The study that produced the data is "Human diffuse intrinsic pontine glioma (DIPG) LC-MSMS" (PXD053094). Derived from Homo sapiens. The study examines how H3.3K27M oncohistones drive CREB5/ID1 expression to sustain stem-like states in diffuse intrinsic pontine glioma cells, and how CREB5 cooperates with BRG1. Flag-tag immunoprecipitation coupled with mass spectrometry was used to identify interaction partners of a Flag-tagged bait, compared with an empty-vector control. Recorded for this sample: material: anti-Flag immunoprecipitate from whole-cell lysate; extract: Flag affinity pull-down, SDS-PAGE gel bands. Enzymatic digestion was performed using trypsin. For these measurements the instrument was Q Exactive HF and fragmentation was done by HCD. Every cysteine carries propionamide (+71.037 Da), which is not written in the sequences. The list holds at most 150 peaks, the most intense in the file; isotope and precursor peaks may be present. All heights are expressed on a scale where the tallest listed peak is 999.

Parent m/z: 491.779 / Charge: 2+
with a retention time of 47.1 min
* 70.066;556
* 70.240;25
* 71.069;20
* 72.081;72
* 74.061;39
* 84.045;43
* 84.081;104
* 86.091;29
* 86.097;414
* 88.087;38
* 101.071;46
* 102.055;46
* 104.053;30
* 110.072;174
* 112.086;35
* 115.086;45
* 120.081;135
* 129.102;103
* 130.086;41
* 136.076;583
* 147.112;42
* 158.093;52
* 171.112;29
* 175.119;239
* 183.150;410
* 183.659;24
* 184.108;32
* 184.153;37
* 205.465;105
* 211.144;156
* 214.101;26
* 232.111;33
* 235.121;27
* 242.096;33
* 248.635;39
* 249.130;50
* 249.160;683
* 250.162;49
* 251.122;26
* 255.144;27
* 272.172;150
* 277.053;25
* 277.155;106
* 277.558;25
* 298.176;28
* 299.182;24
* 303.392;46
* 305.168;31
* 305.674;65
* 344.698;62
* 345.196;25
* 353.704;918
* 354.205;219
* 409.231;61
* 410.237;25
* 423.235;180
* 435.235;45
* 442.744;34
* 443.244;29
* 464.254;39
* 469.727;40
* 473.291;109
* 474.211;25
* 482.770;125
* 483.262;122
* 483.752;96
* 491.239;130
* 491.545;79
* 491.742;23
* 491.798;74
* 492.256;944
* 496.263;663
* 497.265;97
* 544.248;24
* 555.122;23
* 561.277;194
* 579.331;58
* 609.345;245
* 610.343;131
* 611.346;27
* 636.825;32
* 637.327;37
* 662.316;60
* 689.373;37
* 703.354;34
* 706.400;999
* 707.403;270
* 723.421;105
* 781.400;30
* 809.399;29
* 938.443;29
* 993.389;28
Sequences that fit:
1. YLPISHPR [99%]
Matched intensity: 67%
Bonds covered: 6 of 7
Species: Homo sapiens
Order not fixed by the main ion series: Y1-L2
Peaks accounted for:
Imm-P: 70.066
Imm-P iso1: 71.069
Imm-L/I: 86.097
Imm-H: 110.072
Imm-R-NH3: 112.086
Imm-Y: 136.076
y1-NH3: 158.093
y1: 175.119
internal LP-CO: 183.150
internal LP-CO iso1: 184.153
internal LP: 211.144
internal HP: 235.121
y4 2+: 248.635
a2: 249.160
a2 iso1: 250.162
y2-NH3: 255.144
y2: 272.172
b2: 277.155
internal PIS: 298.176
y6-H2O 2+: 344.698
y6-H2O 2+ iso1: 345.196
y6 2+: 353.704
y6 2+ iso1: 354.205
y3: 409.231
y3 iso1: 410.237
internal PISH: 435.235
p-H2O 2+: 482.770
p-NH3 2+: 483.262
y4: 496.263
y4 iso1: 497.265
y5: 609.345
y5 iso1: 610.343
y5 iso2: 611.346
y6-NH3: 689.373
y6: 706.400
y6 iso1: 707.403